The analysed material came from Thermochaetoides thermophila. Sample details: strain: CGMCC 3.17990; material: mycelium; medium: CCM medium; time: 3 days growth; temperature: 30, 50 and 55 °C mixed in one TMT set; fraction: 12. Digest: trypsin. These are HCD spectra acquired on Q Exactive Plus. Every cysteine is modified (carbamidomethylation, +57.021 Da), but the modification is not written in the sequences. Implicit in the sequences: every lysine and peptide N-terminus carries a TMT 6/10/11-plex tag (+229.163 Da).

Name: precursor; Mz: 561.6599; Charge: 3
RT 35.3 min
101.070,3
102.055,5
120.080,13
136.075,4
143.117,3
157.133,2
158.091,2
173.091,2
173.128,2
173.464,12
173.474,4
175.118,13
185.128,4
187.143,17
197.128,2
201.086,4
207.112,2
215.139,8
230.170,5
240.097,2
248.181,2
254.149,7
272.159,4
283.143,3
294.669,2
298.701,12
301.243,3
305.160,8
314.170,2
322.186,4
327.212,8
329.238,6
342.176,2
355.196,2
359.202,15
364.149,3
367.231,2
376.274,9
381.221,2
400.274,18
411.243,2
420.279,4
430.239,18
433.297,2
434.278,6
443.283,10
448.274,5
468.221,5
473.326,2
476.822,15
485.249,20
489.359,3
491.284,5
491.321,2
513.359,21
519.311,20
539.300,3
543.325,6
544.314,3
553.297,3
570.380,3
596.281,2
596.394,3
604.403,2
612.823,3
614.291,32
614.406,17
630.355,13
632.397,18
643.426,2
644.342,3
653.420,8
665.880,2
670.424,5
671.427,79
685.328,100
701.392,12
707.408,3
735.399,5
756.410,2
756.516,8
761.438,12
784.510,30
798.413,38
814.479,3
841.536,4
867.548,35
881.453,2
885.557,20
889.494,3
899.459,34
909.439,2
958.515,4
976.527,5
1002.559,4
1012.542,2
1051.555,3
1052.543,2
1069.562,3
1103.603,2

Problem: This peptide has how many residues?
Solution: Peptide length = 13 residues.

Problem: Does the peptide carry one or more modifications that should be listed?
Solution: Negative.

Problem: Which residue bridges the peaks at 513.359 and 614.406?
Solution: The residue matching the gap of 101.047 is threonine (T), residue mass 101.048.

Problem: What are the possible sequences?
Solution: VALTGLTIAEYFR
Est. probability: 99%

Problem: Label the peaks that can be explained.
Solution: immonium E 102.06, immonium F 120.08, immonium Y 136.08, AL-CO internal 157.13, y1-NH3 158.09, AE-CO internal 173.09, y1 175.12, AL internal 185.13, LT-CO internal 187.14, LT-H2O internal 197.13, AE internal 201.09, LT internal 215.14, cleaved tag 230.17, LTG-H2O internal 254.15, LTG internal 272.16, a1 301.24, y2-NH3 305.16, IAE internal 314.17, y2 322.19, b1 329.24, AEY internal 364.15, b2 400.27, y3-NH3 468.22, y3 485.25, b3 513.36, y4-H2O 596.28, b4-H2O 596.39, y4 614.29, b4 614.41, b5-H2O 653.42, b5 671.43, y5 685.33, a6 756.52, b6 784.51, y6 798.41, b7-H2O 867.55, y7-H2O 881.45, b7 885.56, y7 899.46, y8 1012.54, y9-H2O 1051.56, y9-NH3 1052.54, y9 1069.56